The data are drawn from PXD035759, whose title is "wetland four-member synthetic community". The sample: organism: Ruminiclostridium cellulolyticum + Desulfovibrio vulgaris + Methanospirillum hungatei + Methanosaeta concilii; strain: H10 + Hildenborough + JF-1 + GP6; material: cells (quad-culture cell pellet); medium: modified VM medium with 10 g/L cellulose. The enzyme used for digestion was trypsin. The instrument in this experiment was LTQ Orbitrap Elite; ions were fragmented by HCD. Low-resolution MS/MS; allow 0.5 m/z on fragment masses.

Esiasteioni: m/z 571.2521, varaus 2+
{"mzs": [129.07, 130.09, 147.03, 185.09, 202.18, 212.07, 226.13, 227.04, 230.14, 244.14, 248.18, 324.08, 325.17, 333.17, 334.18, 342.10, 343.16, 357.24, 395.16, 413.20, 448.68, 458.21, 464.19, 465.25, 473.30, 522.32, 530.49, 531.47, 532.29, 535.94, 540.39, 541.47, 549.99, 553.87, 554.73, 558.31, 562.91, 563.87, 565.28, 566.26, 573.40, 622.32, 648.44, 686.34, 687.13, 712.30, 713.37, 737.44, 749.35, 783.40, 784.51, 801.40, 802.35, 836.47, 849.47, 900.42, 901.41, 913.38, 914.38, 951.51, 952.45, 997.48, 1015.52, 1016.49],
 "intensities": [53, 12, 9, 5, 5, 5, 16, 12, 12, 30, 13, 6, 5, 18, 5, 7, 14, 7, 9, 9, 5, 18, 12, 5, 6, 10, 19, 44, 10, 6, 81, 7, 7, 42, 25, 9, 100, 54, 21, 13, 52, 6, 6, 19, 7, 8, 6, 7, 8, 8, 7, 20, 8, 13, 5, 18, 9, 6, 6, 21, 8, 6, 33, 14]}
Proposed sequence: QTEAM[Oxidation]TMGTR
ID confidence: 0.90
Formula: C43H76N14O18S2; Theoretical neutral mass: 1140.4903 Da; Share of listed intensity explained: 10%; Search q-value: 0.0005; From protein: ABC transporter related (Ccel_2909, B8I8A3); Position in protein: 195-204; Specificity: one end was not made by the enzyme
Annotation: 202.18: a2 | 212.07: b2-H2O | 230.14: b2 | 333.17: y3 | 342.10: b3-NH3 | 413.20: b4-NH3 | 464.19: y4 | 565.28: y5 | 712.30: y6 | 783.40: y7 | 849.47: b8-NH3